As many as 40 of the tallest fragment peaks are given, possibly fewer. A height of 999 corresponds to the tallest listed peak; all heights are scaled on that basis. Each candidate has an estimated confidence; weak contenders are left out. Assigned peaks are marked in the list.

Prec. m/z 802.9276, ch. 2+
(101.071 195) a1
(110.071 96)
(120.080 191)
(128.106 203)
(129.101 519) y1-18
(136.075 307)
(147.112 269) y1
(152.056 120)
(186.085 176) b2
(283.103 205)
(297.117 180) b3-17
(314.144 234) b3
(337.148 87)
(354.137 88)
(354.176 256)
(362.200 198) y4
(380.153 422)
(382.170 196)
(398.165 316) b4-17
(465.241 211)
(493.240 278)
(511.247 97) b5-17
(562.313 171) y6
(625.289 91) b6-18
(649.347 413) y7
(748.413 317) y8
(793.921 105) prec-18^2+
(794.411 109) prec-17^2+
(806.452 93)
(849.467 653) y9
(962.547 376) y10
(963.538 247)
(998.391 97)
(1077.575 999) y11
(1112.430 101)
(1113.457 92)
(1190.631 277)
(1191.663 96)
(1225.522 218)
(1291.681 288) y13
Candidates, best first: {"QGQTIDITVSSIGSAK": "confident, 99%"}
PTMs: none; Formula: C67H117N19O26; Calculated mass: 1603.8417 Da; Precursor mass error: -0.7 ppm; Protein: Flagellar P-ring protein (flgI, Q9KQ14); Residues: 95-110; Species: Vibrio cholerae; Neutral mass: 1603.841 Da; Order not shown by the fragments: Q1-G2, T4-I5, S11-I12, G13-A15

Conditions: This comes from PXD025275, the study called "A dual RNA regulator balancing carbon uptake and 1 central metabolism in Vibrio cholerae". Origin (species): Vibrio cholerae O1 biovar El Tor str. N16961. Conditions of this sample: material: cell lysate immunoprecipitate; genotype: wild type with empty vector control; treatment: anti-FLAG pull-down; medium: LB; time: mid-log phase. Protease used: trypsin. Acquisition: HCD on Q Exactive Plus.